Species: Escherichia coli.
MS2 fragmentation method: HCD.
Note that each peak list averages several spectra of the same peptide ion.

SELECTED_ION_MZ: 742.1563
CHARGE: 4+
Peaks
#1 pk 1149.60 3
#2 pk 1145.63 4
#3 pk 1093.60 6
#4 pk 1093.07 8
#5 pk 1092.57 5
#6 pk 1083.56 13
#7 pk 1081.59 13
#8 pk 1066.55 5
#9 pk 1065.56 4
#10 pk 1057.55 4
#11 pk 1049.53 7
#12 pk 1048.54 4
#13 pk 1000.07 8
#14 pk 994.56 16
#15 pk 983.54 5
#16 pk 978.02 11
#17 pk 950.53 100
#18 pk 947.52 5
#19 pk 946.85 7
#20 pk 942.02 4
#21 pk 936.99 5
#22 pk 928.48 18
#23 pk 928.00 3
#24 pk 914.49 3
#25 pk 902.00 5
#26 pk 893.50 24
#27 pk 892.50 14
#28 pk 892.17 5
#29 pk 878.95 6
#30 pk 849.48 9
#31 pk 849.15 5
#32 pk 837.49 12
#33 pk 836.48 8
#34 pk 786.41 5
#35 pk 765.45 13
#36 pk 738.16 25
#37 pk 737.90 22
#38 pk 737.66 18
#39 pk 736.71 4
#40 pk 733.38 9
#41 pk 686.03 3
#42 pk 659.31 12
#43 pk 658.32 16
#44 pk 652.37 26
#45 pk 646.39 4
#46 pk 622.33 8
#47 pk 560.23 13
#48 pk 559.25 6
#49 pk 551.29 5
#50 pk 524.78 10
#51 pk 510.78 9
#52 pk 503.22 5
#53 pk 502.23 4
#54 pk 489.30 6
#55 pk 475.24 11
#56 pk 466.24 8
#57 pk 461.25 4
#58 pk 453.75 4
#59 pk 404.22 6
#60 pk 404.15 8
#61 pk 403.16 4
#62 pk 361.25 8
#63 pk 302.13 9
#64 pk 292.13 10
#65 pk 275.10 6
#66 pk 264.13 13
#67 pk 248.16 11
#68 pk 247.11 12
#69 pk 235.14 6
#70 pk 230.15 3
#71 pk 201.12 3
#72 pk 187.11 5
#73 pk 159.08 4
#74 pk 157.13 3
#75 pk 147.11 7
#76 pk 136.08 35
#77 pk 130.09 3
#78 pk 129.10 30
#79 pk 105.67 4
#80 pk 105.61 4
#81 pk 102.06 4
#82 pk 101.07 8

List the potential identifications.
QYEVGVKYVPEDRPIVVTGALYQLTK
How sure: high, 99%
Other candidates: -

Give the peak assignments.
- 950.53: y17(2+)
- 136.08: immonium Y
- 129.10: y1-18
- 652.37: y5
- 738.16: precursor-17(4+) 13C
- 893.50: y8
- 737.90: precursor-17(4+)
- 928.48: b16-17(2+)
- 737.66: precursor-18(4+)
- 994.56: y9
- 658.32: b6-18
- 892.50: y24(3+) 13C
- 765.45: y6
- 1081.59: y19(2+)
- 560.23: b5-17
- 264.13: a2
- 837.49: y15(2+)
- 659.31: b6-17
- 248.16: y2
- 978.02: b17-17(2+)
- 475.24: b8-18(2+)
- 524.78: b9-18(2+)
- 292.13: b2
- 849.48: y23(3+) 13C
- 1000.07: y18(2+)
- 361.25: y3
- 404.15: b3-17
- 101.07: a1
- 836.48: y7
- 1093.07: b20-17(2+) 13C
- 147.11: y1
- 1049.53: b9-17
- 275.10: b2-17
- 489.30: y4
- 559.25: b5-18
- 878.95: b15-17(2+)
- 892.17: y24(3+)
- 849.15: y23(3+)
- 1066.55: b9
- 786.41: b7-18
- 503.22: b4-17
- 1092.57: b20-17(2+)
- 902.00: y16(2+)
- 936.99: b16(2+)
- 1065.56: b19(2+)
- 403.16: b3-18
- 942.02: y17-17(2+)
- 159.08: internal TG
- 102.06: immonium E
- 502.23: b4-18
- 1145.63: y20(2+)
- 1048.54: b9-18
- 928.00: b16-18(2+)
- 130.09: y1-17
- 201.12: internal VT
- 230.15: y2-18

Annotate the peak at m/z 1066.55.
It is b9 at m/z 1066.55: the first 9 residues (QYEVGVKYV), charge 1+.

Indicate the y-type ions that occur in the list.
y1, y2, y3, y4, y5, y6, y7, y8, y9, y15, y16, y17, y18, y19, y20, y23 and y24.

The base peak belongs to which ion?
You are looking at y17(2+) at m/z 950.53, which corresponds to the last 17 residues (PEDRPIVVTGALYQLTK), charge 2+.